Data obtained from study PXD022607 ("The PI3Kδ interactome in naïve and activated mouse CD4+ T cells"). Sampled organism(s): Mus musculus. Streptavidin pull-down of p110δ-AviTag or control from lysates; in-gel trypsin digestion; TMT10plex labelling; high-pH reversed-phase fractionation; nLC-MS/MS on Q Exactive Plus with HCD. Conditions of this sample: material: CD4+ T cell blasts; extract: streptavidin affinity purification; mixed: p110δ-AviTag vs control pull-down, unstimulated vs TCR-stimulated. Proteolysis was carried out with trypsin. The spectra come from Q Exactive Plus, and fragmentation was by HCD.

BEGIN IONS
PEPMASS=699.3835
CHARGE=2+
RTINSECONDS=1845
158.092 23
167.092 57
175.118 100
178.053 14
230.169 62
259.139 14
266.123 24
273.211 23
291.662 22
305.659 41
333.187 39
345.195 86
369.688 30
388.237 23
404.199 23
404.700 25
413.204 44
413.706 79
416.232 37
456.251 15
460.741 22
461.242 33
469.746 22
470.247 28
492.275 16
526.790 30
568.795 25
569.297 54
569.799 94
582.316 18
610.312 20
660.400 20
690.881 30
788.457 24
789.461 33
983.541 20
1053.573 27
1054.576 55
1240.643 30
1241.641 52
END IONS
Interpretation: [TMT6plex]-DAH[Carbamidomethyl]QSLLATR - fairly high, 90%
Mods: a TMT 6/10/11-plex tag on the N-terminus and carbamidomethylation on H3
Formula: C56[13C]4H101N18[15N]O19
Error: -7.2 ppm
Intensity explained: 41%
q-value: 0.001
Precursor neutral mass: 1396.752 Da
Residues whose order the peaks leave open: L7-T9
Fragment annotation: 175.118 y1 | 345.195 b1 | 230.169 cleaved tag | 413.204 b5^2 | 416.232 b2 | 1053.573 y9 | 788.457 y7 | 266.123 internal AH[Carbamidomethyl] | 158.092 y1-NH3 | 388.237 a2 | 404.199 b5-H2O^2 | 469.746 b6^2 | 460.741 b6-H2O^2 | 610.312 b3 | 660.400 y6 | 582.316 a3 | 259.139 y2-NH3